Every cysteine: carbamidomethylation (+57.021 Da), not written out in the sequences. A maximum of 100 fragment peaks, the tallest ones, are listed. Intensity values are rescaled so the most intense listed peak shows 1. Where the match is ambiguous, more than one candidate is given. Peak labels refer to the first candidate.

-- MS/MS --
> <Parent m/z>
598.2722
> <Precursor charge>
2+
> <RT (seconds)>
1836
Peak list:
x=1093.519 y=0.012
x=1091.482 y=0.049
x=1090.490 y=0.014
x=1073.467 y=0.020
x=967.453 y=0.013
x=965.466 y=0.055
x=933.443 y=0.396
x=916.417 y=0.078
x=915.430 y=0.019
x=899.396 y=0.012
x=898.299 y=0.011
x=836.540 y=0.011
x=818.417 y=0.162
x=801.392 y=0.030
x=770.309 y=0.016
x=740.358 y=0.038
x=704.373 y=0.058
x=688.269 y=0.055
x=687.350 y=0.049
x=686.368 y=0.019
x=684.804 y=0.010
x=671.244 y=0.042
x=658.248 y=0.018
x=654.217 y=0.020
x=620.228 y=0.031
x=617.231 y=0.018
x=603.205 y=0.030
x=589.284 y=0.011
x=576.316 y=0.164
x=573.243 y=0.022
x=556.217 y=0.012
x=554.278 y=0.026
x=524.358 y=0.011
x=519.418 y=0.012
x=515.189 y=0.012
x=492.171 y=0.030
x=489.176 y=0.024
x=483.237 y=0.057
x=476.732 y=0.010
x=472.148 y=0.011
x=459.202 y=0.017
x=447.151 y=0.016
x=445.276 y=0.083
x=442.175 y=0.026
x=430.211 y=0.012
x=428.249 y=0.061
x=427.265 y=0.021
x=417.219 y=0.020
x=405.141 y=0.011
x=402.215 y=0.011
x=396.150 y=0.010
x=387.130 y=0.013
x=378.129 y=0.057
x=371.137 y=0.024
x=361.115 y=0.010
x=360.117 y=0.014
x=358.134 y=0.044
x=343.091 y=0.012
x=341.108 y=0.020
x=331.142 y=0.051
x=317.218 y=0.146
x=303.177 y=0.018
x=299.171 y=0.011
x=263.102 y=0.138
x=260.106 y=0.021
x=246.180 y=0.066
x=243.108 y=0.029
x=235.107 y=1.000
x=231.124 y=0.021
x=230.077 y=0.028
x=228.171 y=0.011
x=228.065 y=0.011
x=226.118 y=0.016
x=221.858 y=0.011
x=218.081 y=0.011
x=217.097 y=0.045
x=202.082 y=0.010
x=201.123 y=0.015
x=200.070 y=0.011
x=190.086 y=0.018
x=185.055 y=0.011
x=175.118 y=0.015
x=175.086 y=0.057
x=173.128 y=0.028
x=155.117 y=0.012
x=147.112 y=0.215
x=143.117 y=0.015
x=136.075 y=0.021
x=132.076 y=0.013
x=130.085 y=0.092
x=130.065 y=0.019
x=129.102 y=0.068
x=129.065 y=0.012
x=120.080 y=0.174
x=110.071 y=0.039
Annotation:
- y1 +K, 147.112
- y2 +V, 246.180
- y3 +A, 317.218
- y4 +Q, 445.276
- y5 +M, 576.316
- y6 +Q, 704.373
- y7 +N, 818.417
- y8 +D, 933.443
- b2 +DF, 263.102
- b3 +D, 378.129
- b4 +N, 492.171
- b5 +Q, 620.228
- y1-H2O, 129.102
- y1-NH3, 130.085
- y2-H2O, 228.171
- y4-H2O, 427.265
- y4-NH3, 428.249
- y6-NH3, 687.350
- y7-NH3, 801.392
- y8-H2O, 915.430
- y8-NH3, 916.417
- b3-H2O, 360.117
- b5-NH3, 603.205
- a2, 235.107
- int. NQ, 243.108
- int. QM, 260.106
- int. QAV, 299.171
- int. MQA, 331.142
- int. DNQ, 358.134
- int. MQAV, 430.211
- int. QMQA, 459.202
- int. DNQM, 489.176
- Imm-F, 120.080
Assignment: DFDNQMQAVK
P(correct): 99%
Other possibilities: none
Elemental formula: C50H78N14O18S
Calculated mass: 1194.5339 Da
Matched intensity: 73%
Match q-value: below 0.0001
Source protein: non-specific protein-tyrosine kinase (wzc, A5FN22)
Taxon: Flavobacterium johnsoniae
Likely co-fragmented peptide: NDKHNFQLTVTGAPQWHNQR, charge 4, m/z 598.55; its peaks: y1 175.118, b2 230.077, y2 303.177, y3 417.219, y4 554.278, y5 740.358, y7 965.466, y9 1093.519

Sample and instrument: The sample was sourced from Flavobacterium johnsoniae UW101. The sample: strain: UW101; extract: SDS-PAGE gel bands, trypsin digest. Protein cleavage by trypsin. Mass spectrometer: Orbitrap Fusion Lumos.